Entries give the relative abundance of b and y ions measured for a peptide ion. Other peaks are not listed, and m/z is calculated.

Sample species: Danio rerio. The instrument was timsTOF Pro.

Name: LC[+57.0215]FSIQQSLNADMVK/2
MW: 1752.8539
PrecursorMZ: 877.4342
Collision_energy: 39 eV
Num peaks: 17
274.122 31 b2
377.222 46 y3
421.190 27 b3
492.249 29 y4
508.222 16 b4
563.286 7 y5
621.307 7 b5
677.329 18 y6
749.365 7 b6
790.413 7 y7
877.424 100 b7
877.445 28 y8
964.456 48 b8
1005.503 45 y9
1133.562 30 y10
1246.646 19 y11
1480.746 9 y13

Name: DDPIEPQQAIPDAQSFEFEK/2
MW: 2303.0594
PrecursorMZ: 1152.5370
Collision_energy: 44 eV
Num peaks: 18
328.114 27 b3
423.224 16 y3
441.198 19 b4
552.266 11 y4
570.241 100 b5
667.293 23 b6
699.335 10 y5
786.367 25 y6
795.352 4 b7
914.425 5 y7
923.411 4 b8
985.463 6 y8
994.448 15 b9
1100.490 14 y9
1107.532 13 b10
1197.542 29 y10
1310.626 21 y11
1518.707 15 b14

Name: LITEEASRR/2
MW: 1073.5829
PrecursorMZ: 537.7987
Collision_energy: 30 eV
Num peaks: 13
227.175 44 b2
328.223 30 b3
331.220 24 y2
418.252 32 y3
457.266 20 b4
489.289 30 y4
586.308 49 b5
618.332 54 y5
657.345 19 b6
747.374 31 y6
848.422 100 y7
900.479 9 b8
961.506 9 y8

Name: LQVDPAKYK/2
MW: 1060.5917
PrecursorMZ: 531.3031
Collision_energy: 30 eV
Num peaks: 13
242.150 8 b2
310.176 8 y2
341.218 4 b3
438.271 18 y3
456.245 4 b4
509.308 10 y4
553.298 2 b5
606.361 100 y5
624.335 10 b6
721.388 15 y6
820.456 31 y7
915.493 3 b8
948.515 4 y8